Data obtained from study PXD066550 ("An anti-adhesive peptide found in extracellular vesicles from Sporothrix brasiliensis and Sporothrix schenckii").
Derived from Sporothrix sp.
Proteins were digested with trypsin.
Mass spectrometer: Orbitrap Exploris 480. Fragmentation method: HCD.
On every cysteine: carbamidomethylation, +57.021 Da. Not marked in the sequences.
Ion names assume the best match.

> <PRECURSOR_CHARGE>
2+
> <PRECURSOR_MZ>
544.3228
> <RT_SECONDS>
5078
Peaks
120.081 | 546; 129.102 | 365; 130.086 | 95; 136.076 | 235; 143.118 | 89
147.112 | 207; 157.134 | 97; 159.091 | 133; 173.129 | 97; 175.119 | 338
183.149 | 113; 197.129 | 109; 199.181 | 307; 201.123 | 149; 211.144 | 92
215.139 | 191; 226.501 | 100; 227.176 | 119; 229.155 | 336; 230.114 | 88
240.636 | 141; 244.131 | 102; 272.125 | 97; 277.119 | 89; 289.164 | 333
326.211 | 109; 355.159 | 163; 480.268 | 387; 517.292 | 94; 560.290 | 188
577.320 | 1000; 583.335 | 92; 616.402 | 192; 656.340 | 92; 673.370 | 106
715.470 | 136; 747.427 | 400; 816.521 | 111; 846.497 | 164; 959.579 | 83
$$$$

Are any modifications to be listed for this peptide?
None.

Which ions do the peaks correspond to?
175.119 y1 | 480.268 y4 | 577.320 y5 | 289.164 y5^2 | 747.427 y7 | 846.497 y8 | 959.579 y9 | 560.290 y5-NH3

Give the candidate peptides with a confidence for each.
1. QLVGIPPAHR	high

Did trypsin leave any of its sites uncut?
No, none.